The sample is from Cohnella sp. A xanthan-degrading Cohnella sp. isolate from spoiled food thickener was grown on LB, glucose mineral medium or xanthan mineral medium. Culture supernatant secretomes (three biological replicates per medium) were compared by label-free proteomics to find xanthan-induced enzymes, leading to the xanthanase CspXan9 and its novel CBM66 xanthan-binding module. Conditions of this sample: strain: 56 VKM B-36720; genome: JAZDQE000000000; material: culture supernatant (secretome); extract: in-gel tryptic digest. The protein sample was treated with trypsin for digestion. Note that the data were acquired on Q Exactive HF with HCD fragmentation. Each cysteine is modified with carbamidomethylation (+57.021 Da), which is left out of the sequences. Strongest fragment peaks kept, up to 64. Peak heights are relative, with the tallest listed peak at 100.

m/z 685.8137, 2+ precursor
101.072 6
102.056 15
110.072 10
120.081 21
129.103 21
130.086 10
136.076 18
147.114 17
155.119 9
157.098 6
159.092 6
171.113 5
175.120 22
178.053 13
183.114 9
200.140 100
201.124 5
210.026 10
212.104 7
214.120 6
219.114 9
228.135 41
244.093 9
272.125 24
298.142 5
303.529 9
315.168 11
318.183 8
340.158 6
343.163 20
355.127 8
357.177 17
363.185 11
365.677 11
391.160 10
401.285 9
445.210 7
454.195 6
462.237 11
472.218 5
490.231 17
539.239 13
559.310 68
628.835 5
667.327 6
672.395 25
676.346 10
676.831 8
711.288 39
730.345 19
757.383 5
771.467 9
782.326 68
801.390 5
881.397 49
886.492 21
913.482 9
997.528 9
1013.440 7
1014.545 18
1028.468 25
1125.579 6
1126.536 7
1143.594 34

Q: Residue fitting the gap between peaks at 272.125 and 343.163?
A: The gap is 71.038, which matches alanine (A), residue mass 71.037.

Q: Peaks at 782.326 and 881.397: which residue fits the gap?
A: Gap of 99.071 observed, consistent with residue mass 99.068 for valine (V).

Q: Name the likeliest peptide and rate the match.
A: VGDAFVAGDCFGR
How sure: 99%

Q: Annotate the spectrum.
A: immonium F at 120.081, a2 at 129.103, b2 at 157.098, y1 at 175.120, VAG internal at 228.135, GDA internal at 244.093, b3 at 272.125, a4 at 315.168, AFV internal at 318.183, b4 at 343.163, GDAF internal at 391.160, a5 at 462.237, b5-H2O at 472.218, b5 at 490.231, y4 at 539.239, y6 at 711.288, y7 at 782.326, y8 at 881.397, y9 at 1028.468

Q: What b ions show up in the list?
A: b2, b3, b4 and b5.

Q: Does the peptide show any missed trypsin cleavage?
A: Count: 0.

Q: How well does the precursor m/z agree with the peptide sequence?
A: The error is +3.2 ppm, given a calculated m/z of 685.8115.

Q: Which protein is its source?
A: Translation initiation factor IF-2 (infB, A0A3D9KLJ5, Cohnella phaseoli), residues 774 to 786 (shared; other genes: 1).